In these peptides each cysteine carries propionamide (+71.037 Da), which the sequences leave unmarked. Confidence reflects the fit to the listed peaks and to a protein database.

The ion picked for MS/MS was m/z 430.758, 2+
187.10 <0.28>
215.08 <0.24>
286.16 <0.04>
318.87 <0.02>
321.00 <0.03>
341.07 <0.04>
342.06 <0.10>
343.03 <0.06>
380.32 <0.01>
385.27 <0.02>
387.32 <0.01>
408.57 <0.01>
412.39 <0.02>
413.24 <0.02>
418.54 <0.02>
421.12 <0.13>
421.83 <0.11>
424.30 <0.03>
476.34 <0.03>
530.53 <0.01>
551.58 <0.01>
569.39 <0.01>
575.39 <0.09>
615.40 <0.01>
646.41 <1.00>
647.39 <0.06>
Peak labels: 476.34 y4, 575.39 y5, 646.41 y6, 215.08 b2, 286.16 b3, 385.27 b4, 615.40 b6, 187.10 a2, 421.83 precursor-H2O++, 647.39 y6 isotope
Match: TLAVETVK [99%]
Chemical formula: C38H69N9O13
Calculated monoisotopic mass: 859.5015 Da
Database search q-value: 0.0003
From protein: Probable cytosol aminopeptidase (pepA, Q18BF9)
Neutral mass: 859.501 Da

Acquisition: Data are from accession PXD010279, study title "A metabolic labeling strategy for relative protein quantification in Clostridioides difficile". The sample analysed here came from Clostridioides difficile 630. Recorded for this sample: strain: 630Δerm; material: cells; extract: cytosolic protein fraction; medium: brain heart infusion (BHI) complex medium; time: late exponential phase; internal standard: 15N-labelled cells grown on 15N-CDCM. Cleavage enzyme: trypsin. Fragment spectra were generated by CID and measured on LTQ Orbitrap Velos. Fragments were measured at unit resolution, so match them within 0.5 m/z.